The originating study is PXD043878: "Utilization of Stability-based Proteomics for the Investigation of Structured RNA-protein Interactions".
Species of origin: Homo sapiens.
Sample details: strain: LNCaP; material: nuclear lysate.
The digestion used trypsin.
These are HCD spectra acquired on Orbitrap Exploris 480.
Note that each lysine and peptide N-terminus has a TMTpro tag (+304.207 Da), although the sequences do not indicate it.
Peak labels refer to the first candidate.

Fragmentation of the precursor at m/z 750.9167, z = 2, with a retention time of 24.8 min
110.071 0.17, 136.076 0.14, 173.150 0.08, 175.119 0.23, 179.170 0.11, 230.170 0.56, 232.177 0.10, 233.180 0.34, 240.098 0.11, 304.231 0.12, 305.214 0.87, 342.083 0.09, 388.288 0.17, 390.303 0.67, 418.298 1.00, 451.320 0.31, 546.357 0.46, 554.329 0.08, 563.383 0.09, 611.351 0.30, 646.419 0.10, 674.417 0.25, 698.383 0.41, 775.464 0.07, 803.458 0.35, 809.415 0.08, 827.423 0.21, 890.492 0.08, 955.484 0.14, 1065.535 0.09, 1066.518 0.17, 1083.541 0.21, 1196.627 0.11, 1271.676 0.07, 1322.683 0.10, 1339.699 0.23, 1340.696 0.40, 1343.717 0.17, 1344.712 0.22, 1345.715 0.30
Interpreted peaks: 451.320 (y1 +K) | 554.329 (y2 +C) | 611.351 (y3 +G) | 698.383 (y4 +S) | 827.423 (y5 +E) | 955.484 (y6 +Q) | 1083.541 (y7 +Q) | 418.298 (b1 +I) | 546.357 (b2 +Q) | 674.417 (b3 +Q) | 803.458 (b4 +E) | 890.492 (b5 +S) | 809.415 (y5-H2O) | 1065.535 (y7-H2O) | 1066.518 (y7-NH3) | 390.303 (a1) | 646.419 (a3) | 775.464 (a4) | 305.214 (whole tag)
Rank 1: IQQESGCK (prob. 99%)
Chemical formula: C51[13C]14H111N13[15N]4O20S | Theoretical neutral mass: 1499.8263 Da | Precursor error: -5.0 ppm | Bonds covered: 7 of 7 | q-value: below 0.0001 | From protein: Far upstream element-binding protein 1 (FUBP1, Q96AE4) | Location: 126-133 | Species: Homo sapiens | Order not fixed by the main ion series: none